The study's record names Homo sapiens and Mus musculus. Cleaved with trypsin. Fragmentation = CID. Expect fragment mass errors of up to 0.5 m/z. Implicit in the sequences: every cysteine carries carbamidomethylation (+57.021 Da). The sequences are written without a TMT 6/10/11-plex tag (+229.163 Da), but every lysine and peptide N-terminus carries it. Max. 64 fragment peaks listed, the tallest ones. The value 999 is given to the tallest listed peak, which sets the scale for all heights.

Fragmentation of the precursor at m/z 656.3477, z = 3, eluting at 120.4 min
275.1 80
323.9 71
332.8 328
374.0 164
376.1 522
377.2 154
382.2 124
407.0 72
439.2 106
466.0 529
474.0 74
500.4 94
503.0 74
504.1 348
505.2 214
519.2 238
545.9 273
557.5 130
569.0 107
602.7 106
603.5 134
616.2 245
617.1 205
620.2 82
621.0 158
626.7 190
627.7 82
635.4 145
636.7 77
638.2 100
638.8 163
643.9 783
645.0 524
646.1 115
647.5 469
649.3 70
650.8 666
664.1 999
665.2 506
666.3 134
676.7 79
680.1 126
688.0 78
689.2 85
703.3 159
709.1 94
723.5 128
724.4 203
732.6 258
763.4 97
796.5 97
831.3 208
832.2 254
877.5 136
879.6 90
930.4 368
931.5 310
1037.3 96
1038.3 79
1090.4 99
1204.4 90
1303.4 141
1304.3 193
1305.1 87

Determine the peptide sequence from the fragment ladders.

The precursor is at m/z 656.3477, its charge is 3+, and its neutral mass is 1966.021 Da.

Here is the y series, read from the C-terminus and starting from water plus a proton (19.018):
y1 376.1: +357.1 = K(+229.16)
y2 504.1: +128.0 = Q
y3 664.1: +160.0 = C(+57.02)
y4 763.4: +99.3 = V
y6 1037.3: +273.9 = a gap that may be C(+57.02) + N, or H + H (this step gives no order)
MH+ exceeds the last y ion by 929.7, corresponding to a stretch of undetermined residues

b ladder, read from the N-terminal end, beginning with a proton (1.007):
b2 503.0: +502.0 = a gap that may be C(+57.02) + L/I, or S + W, after taking off the terminal +229.16 (this step gives no order)
b3 616.2: +113.2 = L/I
b4 703.3: +87.1 = S
b5 831.3: +128.0 = Q
b6 930.4: +99.1 = V
b7 1090.4: +160.0 = C(+57.02)
b8 1204.4: +114.0 = N
b9 1303.4: +99.0 = V
Step from the final b ion to the whole peptide (MH+ - H2O): 645.6 = a stretch of undetermined residues

Together the steps give [502.0]LSQVCNVCQK, with each open stretch written as its mass. Leu and Ile weigh the same, so both are written L.

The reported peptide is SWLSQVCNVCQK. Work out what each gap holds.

(tmt)-SW accounts for the 502.0 gap (calc. 502.274).
Its calculated mass is 1966.017 Da, and the precursor gives 1966.021.

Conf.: 0.99
Matched peaks:
664.1 → y3
466.0 → b6^2
376.1 → y1
665.2 → y3+i
930.4 → b6
504.1 → y2
332.8 → y3^2
545.9 → b7^2
732.6 → b10^2 or y10^2
616.2 → b3
519.2 → y6^2
831.3 → b5
703.3 → b4
377.2 → y1+i
1303.4 → b9
382.2 → y4^2
569.0 → y7^2
439.2 → y5^2
602.7 → b8^2
1090.4 → b7
796.5 → b11^2
763.4 → y4
1037.3 → y6
1204.4 → b8
676.7 → y9^2
1038.3 → y6+i
503.0 → b2